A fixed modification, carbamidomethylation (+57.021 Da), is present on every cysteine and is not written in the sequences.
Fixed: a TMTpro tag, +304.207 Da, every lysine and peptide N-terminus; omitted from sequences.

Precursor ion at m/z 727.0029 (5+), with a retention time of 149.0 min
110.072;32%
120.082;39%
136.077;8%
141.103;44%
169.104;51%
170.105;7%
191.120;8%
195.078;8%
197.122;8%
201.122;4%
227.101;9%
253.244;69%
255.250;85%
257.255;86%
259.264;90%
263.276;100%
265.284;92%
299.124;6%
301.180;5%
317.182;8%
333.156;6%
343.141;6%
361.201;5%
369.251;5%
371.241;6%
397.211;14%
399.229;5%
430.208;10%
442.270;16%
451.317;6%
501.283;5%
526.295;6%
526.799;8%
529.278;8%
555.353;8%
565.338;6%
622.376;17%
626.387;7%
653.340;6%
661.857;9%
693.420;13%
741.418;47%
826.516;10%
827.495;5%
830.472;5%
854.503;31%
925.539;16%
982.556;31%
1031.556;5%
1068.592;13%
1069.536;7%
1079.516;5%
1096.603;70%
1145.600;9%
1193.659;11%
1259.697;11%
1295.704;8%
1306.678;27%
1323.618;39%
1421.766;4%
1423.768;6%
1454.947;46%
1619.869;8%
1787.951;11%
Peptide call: HIADLAGNPEVILPVPAFN[Deamidated]VINGGSHAGNK
ID confidence: uncertain, 60%
Close rivals: HIADLAGNPEVILPVPAFNVIN[Deamidated]GGSHAGNK, outside chance, 20%; HIADLAGNPEVILPVPAFNVINGGSHAGNK at M+1, outside chance, 10%
Peak annotations, assuming the first: y_1 (451.317), y_3 (622.376), y_4 (693.420), y_5 (830.472), y_8 (1031.556), y_9 (1145.600), y_13 (1619.869), y_15 (1787.951), b_1 (442.270), b_2 (555.353), b_3 (626.387), b_4 (741.418), b_5 (854.503), b_6 (925.539), b_7 (982.556), b_8 (1096.603), b_9 (1193.659), b_10²⁺ (661.857), b_11 (1421.766), y_22-NH3²⁺ (1259.697), b_10-NH3²⁺ (653.340), imm H (110.072), imm F (120.082)

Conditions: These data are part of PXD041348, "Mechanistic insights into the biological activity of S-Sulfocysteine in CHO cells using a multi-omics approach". The sample was taken from Cricetulus griseus. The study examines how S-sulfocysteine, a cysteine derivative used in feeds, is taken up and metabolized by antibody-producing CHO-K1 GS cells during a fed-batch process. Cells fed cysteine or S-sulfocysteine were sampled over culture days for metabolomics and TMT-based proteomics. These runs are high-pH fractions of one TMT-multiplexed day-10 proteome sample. Experimental condition: run type: fraction series; strain: CHO-K1 GS; material: cells; extract: tryptic peptides, high pH reversed-phase fraction; fraction: fraction 4. Protein digestion was performed with trypsin. MS used: timsTOF Pro.